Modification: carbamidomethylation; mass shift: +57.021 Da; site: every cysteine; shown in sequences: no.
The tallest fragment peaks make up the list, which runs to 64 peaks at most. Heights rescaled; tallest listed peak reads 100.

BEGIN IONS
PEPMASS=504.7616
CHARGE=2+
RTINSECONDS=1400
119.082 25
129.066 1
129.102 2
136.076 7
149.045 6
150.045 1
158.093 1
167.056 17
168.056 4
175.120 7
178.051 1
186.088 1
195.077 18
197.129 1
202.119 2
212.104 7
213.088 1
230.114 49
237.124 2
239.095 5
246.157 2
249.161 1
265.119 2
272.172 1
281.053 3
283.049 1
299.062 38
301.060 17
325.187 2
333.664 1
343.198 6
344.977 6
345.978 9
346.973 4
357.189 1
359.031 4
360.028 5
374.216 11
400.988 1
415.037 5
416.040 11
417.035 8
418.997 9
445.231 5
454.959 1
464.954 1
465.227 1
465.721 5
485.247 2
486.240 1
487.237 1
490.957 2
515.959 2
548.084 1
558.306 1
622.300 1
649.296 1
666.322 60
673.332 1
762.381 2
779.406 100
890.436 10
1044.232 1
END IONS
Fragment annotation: 175.120: y1+; 246.157: y2+; 374.216: y3+; 666.322: y5+; 333.664: y5++; 779.406: y6+; 230.114: b2+; 343.198: b3+; 158.093: y1-NH3+; 357.189: y3-NH3+; 485.247: y4-H2O+; 649.296: y5-NH3+; 762.381: y6-NH3+; 890.436: y7-NH3+; 445.231: y7-H2O++; 212.104: b2-H2O+; 213.088: b2-NH3+; 325.187: b3-H2O+; 202.119: a2+; 136.076: imm(Y)
Match: TQLYEQAR (0.99)
Mods: none
Precursor mass error: +5.0 ppm
Backbone bonds with an ion: 5 of 7
Species: Homo sapiens
Precursor neutral mass: 1007.509 Da

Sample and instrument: Sample species: Homo sapiens. Which fragmentation method? HCD.